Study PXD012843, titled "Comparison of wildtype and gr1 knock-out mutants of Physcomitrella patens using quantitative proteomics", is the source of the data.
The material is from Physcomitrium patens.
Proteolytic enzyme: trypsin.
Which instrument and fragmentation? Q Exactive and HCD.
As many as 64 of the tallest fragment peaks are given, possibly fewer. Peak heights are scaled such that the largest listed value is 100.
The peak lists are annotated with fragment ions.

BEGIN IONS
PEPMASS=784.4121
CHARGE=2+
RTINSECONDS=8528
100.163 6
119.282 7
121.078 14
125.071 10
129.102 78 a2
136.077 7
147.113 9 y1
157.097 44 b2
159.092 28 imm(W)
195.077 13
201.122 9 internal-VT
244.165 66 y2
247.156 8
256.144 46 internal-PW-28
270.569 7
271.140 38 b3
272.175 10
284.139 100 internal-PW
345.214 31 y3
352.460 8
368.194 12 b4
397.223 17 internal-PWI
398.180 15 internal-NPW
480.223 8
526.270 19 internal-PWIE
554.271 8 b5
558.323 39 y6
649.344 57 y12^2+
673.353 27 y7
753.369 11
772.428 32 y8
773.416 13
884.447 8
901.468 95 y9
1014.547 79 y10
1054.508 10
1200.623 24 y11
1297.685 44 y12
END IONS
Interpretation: GVNPWIEVDGGVTPK
Reliability: 0.99
Modifications: none; Chemical formula: C71H110N18O22; Precursor error: +3.5 ppm; Explained intensity: 87%